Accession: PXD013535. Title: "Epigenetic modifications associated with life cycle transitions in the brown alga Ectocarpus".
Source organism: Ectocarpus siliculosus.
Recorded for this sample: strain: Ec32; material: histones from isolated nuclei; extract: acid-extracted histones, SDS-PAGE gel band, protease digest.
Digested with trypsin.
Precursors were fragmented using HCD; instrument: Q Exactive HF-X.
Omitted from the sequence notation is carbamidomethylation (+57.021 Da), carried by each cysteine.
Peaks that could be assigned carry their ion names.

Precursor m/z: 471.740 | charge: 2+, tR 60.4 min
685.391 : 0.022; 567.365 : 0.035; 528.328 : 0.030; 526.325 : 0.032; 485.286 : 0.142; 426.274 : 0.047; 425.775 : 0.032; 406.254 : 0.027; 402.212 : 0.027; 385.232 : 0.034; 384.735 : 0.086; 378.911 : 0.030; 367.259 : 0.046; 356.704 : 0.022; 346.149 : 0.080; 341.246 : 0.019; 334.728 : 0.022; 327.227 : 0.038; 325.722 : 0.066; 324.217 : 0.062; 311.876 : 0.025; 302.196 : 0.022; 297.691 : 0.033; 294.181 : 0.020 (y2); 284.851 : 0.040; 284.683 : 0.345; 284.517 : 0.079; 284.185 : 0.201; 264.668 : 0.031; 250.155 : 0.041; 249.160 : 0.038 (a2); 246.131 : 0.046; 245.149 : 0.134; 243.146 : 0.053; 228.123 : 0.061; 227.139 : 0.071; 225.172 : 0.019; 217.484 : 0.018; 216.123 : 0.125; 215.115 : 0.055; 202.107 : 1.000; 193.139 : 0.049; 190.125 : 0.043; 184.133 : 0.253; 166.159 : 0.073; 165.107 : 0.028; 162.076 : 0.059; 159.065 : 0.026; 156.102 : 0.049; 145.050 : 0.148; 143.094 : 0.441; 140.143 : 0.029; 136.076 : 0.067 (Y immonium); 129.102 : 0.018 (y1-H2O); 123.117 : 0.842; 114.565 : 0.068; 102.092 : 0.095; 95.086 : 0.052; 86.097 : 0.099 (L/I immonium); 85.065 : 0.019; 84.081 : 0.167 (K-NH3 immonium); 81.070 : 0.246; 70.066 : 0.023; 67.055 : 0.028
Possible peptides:
  LYEGWFK: possible, 60%
Neutral mass: 941.465 Da